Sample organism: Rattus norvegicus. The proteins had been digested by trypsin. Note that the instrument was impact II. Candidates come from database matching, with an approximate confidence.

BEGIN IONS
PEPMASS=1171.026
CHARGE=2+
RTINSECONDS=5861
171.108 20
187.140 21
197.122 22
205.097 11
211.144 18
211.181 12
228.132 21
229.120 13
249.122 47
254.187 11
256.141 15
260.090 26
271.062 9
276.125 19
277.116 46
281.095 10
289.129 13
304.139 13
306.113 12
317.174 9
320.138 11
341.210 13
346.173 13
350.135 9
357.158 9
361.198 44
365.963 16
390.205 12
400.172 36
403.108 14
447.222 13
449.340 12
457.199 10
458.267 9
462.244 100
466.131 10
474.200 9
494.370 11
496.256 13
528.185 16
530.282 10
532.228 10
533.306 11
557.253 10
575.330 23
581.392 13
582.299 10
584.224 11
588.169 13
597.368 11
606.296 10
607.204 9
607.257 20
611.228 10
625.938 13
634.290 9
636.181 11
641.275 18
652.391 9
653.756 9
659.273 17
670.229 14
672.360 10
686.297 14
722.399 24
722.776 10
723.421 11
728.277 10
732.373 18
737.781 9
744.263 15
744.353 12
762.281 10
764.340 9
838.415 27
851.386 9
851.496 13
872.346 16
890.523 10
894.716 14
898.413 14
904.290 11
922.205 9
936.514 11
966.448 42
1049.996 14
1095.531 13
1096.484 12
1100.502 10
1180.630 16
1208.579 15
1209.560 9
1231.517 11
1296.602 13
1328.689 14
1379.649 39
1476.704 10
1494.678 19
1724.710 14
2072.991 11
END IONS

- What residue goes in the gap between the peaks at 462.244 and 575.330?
  The gap equals 113.086 and corresponds to leucine or isoleucine (L/I), which has a residue mass of 113.084.

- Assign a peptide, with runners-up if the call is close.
  FELGLGDDDGNLEEDFITWR
Posterior probability: 0.99

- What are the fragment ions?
  internal GLG at 228.13, a2 at 249.12, b2 at 277.12, y2 at 361.20, b3 at 390.21, internal GDDD at 403.11, b4 at 447.22, y3 at 462.24, y4 at 575.33, y5 at 722.40, y8 at 1095.53, y9 at 1208.58, y11 at 1379.65, y12-H2O at 1476.70, y12 at 1494.68, y14 at 1724.71

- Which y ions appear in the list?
  y2, y3, y4, y5, y8, y9, y11, y12 and y14.

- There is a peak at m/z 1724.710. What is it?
  You are looking at y14 at m/z 1724.710, which corresponds to the last 14 residues (DDDGNLEEDFITWR), charge 1+.